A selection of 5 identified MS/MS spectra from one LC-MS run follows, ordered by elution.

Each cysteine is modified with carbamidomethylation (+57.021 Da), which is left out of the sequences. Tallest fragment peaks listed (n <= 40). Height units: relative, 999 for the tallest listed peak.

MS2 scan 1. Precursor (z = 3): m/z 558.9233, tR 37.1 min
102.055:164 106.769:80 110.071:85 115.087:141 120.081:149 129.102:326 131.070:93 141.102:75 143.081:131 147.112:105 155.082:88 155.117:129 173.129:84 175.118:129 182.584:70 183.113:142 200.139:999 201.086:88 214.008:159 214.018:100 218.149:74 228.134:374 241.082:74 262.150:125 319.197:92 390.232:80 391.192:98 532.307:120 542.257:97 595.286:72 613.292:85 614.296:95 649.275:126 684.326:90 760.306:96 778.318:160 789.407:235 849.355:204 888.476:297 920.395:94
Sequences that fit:
- AAPSAGSAAAAAEEEESR, probability 99%
Formula: C66H107N21O30
Calculated monoisotopic mass: 1673.7493 Da
Explained intensity: 30%
Residues whose order the peaks leave open: P3-S7
Peak labels:
102.055 164 imm(E)
106.769 80 ?
110.071 85 ?
115.087 141 a2
120.081 149 ?
129.102 326 ?
131.070 93 ?
141.102 75 ?
143.081 131 b2
147.112 105 ?
155.082 88 ?
155.117 129 ?
173.129 84 ?
175.118 129 y1
182.584 70 ?
183.113 142 ?
200.139 999 ?
201.086 88 ?
214.008 159 ?
214.018 100 ?
218.149 74 ?
228.134 374 ?
241.082 74 ?
262.150 125 y2
319.197 92 ?
390.232 80 ?
391.192 98 y3
532.307 120 ?
542.257 97 b7
595.286 72 b8-H2O
613.292 85 b8
614.296 95 ?
649.275 126 y5
684.326 90 b9
760.306 96 y6-H2O
778.318 160 y6
789.407 235 ?
849.355 204 y7
888.476 297 ?
920.395 94 y8

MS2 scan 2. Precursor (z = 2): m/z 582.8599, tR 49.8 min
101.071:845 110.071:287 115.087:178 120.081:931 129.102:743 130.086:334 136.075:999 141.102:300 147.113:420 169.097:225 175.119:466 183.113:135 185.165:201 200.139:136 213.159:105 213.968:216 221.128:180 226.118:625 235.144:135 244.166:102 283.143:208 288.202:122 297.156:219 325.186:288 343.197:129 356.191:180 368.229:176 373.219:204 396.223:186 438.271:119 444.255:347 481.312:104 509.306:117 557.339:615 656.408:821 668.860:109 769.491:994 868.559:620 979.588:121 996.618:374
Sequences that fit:
- APQVLVLAPTR, probability 99%
Formula: C53H93N15O14
Calculated monoisotopic mass: 1163.7026 Da
Explained intensity: 61%
Residues whose order the peaks leave open: A1-P2, P9-T10
Peak labels:
101.071 845 imm(Q)
110.071 287 ?
115.087 178 ?
120.081 931 ?
129.102 743 ?
130.086 334 ?
136.075 999 ?
141.102 300 a2
147.113 420 ?
169.097 225 b2
175.119 466 y1
183.113 135 ?
185.165 201 internal-VL-CO
200.139 136 ?
213.159 105 internal-VL
213.968 216 ?
221.128 180 ?
226.118 625 internal-PQ
235.144 135 ?
244.166 102 ?
283.143 208 ?
288.202 122 ?
297.156 219 b3
325.186 288 internal-PQV
343.197 129 ?
356.191 180 y3-NH3
368.229 176 a4
373.219 204 y3
396.223 186 b4
438.271 119 internal-PQVL
444.255 347 y4
481.312 104 a5
509.306 117 b5
557.339 615 y5
656.408 821 y6
668.860 109 ?
769.491 994 y7
868.559 620 y8
979.588 121 y9-NH3
996.618 374 y9

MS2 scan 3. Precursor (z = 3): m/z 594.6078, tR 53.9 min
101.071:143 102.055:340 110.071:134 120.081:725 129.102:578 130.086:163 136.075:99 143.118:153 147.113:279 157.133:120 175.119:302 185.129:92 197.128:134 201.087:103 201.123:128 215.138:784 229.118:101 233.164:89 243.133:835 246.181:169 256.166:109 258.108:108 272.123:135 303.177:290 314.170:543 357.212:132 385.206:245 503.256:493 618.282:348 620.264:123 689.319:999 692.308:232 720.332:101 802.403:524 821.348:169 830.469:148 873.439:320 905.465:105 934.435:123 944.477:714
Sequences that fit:
- QSGEAFVELESEDDVK, probability 90%
Formula: C75H116N18O32
Calculated monoisotopic mass: 1780.8003 Da
Explained intensity: 27%
Residues whose order the peaks leave open: Q1-F6, V7-E8, S11-D14
Peak labels:
101.071 143 a1
102.055 340 imm(E)
110.071 134 ?
120.081 725 imm(F)
129.102 578 y1-H2O
130.086 163 y1-NH3
136.075 99 ?
143.118 153 ?
147.113 279 y1
157.133 120 ?
175.119 302 ?
185.129 92 ?
197.128 134 ?
201.087 103 ?
201.123 128 ?
215.138 784 ?
229.118 101 ?
233.164 89 ?
243.133 835 ?
246.181 169 y2
256.166 109 ?
258.108 108 ?
272.123 135 ?
303.177 290 ?
314.170 543 ?
357.212 132 ?
385.206 245 ?
503.256 493 ?
618.282 348 ?
620.264 123 b6
689.319 999 ?
692.308 232 y6
720.332 101 ?
802.403 524 ?
821.348 169 y7
830.469 148 ?
873.439 320 ?
905.465 105 ?
934.435 123 y8
944.477 714 ?

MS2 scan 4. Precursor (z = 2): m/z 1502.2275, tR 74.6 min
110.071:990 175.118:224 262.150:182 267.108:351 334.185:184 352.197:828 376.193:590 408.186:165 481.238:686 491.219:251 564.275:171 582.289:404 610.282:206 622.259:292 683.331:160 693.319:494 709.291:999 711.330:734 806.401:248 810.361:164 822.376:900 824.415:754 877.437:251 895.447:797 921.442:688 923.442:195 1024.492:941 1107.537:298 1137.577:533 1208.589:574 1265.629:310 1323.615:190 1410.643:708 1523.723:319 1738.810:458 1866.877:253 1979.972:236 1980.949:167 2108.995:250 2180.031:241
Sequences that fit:
- TLHETELAELQSQISDTSVVLSMDNSR, probability 99%
Formula: C124H207N35O49S
Calculated monoisotopic mass: 3002.4503 Da
Explained intensity: 95%
Residues whose order the peaks leave open: T1-H3, S12-Q13, S18-V19
Peak labels:
110.071 990 imm(H)
175.118 224 y1
262.150 182 y2
267.108 351 internal-HE
334.185 184 b3-H2O
352.197 828 b3
376.193 590 y3
408.186 165 ?
481.238 686 b4
491.219 251 y4
564.275 171 b5-H2O
582.289 404 b5
610.282 206 ?
622.259 292 y5
683.331 160 a6
693.319 494 b6-H2O
709.291 999 y6
711.330 734 b6
806.401 248 b7-H2O
810.361 164 ?
822.376 900 y7
824.415 754 b7
877.437 251 b8-H2O
895.447 797 b8
921.442 688 y8
923.442 195 ?
1024.492 941 b9
1107.537 298 y10
1137.577 533 b10
1208.589 574 y11
1265.629 310 b11
1323.615 190 y12
1410.643 708 y13
1523.723 319 y14
1738.810 458 y16
1866.877 253 y17
1979.972 236 y18
1980.949 167 ?
2108.995 250 y19
2180.031 241 y20

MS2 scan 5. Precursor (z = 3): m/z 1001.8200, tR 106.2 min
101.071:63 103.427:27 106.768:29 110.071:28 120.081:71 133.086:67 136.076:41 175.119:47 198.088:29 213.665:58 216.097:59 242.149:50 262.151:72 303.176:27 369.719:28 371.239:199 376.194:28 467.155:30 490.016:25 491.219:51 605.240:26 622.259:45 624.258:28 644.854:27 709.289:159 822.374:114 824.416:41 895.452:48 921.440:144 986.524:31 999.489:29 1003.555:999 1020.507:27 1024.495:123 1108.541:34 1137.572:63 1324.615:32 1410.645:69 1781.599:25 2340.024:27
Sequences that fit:
- TLHETELAELQSQISDTSVVLSMDNSR, probability 99%
Formula: C124H207N35O49S
Calculated monoisotopic mass: 3002.4503 Da
Explained intensity: 37%
Residues whose order the peaks leave open: T1-L7, Q11-I14, S15-S18
Peak labels:
101.071 63 imm(Q)
103.427 27 ?
106.768 29 ?
110.071 28 imm(H)
120.081 71 ?
133.086 67 ?
136.076 41 ?
175.119 47 y1
198.088 29 ?
213.665 58 ?
216.097 59 ?
242.149 50 ?
262.151 72 y2
303.176 27 ?
369.719 28 ?
371.239 199 ?
376.194 28 y3
467.155 30 ?
490.016 25 ?
491.219 51 y4
605.240 26 y5-NH3
622.259 45 y5
624.258 28 ?
644.854 27 ?
709.289 159 y6
822.374 114 y7
824.416 41 b7
895.452 48 b8
921.440 144 y8
986.524 31 ?
999.489 29 ?
1003.555 999 ?
1020.507 27 y9
1024.495 123 b9
1108.541 34 ?
1137.572 63 b10
1324.615 32 ?
1410.645 69 y13
1781.599 25 ?
2340.024 27 ?

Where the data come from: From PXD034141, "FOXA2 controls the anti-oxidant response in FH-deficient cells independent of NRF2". Sample from Mus musculus. Sample details: strain: Fh1-/- clone 1 cell line; material: cells; genotype: Fh1 knockout; time: 48 hours culture; extract: RIME immunoprecipitation, on-bead tryptic digest. Digestion: trypsin. For these measurements the instrument was Q Exactive HF and fragmentation was done by HCD.